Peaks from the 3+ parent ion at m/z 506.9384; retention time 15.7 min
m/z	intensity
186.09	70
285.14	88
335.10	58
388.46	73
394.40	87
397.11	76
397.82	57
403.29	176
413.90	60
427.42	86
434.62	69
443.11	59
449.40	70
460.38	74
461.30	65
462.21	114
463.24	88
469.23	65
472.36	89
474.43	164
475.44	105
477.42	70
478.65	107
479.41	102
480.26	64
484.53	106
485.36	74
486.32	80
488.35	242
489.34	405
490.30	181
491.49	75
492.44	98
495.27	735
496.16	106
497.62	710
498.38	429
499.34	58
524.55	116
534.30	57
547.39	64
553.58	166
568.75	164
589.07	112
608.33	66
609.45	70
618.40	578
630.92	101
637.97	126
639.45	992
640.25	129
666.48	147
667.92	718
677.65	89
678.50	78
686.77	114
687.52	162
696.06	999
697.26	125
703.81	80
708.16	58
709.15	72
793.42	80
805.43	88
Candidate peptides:
1. KITELEEENKASK (0.95)
Explained intensity: 25%
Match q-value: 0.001
Neutral mass: 1517.793 Da
Order taken from the database: L5-E6, N9-K13
Fragment annotation:
403.29,y_7++
472.36,b_4+
524.55,y_9++
547.39,y_5+
589.07,y_10++
639.45,y_11++
686.77,b_12++ or y_12-H2O++
696.06,y_12++
805.43,y_7+

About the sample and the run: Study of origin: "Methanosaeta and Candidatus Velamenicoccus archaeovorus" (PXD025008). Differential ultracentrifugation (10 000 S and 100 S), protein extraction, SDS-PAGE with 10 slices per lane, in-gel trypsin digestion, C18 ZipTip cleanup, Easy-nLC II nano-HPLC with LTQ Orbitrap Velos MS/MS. Enzyme used for proteolysis: trypsin. Mass spectrometer LTQ Orbitrap Velos, fragmentation CID. Low-resolution MS/MS; allow 0.5 m/z on fragment masses.